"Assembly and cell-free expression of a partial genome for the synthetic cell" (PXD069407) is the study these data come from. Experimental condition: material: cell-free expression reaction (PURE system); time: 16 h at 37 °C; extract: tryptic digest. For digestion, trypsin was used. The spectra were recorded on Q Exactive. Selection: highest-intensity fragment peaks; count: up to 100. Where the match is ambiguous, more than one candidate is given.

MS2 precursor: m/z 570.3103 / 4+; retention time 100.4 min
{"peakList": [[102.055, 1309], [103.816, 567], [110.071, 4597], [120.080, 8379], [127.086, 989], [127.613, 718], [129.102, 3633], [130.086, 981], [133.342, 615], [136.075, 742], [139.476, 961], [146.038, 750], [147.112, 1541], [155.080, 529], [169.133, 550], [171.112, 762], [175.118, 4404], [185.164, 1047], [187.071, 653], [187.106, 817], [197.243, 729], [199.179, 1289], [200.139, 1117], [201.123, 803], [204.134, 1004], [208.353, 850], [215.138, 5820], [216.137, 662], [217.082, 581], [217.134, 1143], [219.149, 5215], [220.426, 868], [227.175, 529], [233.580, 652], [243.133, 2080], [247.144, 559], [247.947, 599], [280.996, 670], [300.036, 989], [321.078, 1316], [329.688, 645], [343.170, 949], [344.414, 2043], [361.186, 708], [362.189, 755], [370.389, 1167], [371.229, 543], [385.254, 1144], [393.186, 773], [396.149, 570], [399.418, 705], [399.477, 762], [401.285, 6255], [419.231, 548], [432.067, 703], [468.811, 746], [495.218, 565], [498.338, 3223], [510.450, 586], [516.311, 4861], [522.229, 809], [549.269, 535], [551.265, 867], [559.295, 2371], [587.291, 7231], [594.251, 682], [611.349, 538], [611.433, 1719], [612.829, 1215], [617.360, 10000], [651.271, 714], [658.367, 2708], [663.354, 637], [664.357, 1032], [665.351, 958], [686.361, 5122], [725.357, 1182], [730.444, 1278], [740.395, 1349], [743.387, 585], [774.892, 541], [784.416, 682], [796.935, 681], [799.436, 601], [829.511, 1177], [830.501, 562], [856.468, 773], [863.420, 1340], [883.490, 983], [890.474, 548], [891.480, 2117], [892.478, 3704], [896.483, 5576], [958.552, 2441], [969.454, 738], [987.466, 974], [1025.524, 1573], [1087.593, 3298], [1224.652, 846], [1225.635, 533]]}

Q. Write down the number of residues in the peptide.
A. A total of 20 residues.

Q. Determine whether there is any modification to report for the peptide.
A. No.

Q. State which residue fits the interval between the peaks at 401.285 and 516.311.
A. A residue mass of 115.027, that of aspartate (D), matches the observed gap of 115.026.

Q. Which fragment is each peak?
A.
617.360	y5
120.080	F immonium
587.291	b5
401.285	y3
215.138	internal IT
219.149	internal FV-CO
686.361	b6
516.311	y4
110.071	H immonium
175.118	y1
1087.593	y9
658.367	a6
958.552	y8
559.295	a5
740.395	y13++
102.055	E immonium
199.179	internal LI-CO
730.444	y6
612.829	y10++
725.357	b13++
829.511	y7
127.086	internal GP-CO
343.170	b3
1224.652	y10
393.186	internal GPTH
856.468	b8
171.112	internal LG
594.251	internal PTHEE
796.935	y14++
187.071	b2
663.354	y11++
799.436	b7
217.082	internal TD
396.149	internal HEE
495.218	internal HEEV
247.144	internal FV
774.892	b14++
611.349	internal PFVLGP
227.175	internal LI
155.080	internal GP

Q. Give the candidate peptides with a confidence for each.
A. GERPFVLGPTHEEVITDLIR
Assignment confidence: 0.99
Runners-up: nothing close

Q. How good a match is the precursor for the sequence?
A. theoretical_mz=570.3102; error=+0.2 ppm.

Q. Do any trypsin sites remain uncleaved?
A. No missed sites.

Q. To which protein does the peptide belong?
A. Proline--tRNA ligase (proS, Q8X8W2, Escherichia coli), residues 100 to 119.

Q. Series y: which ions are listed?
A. y1, y3, y4, y5, y6, y7, y8, y9, y10, y11, y13 and y14.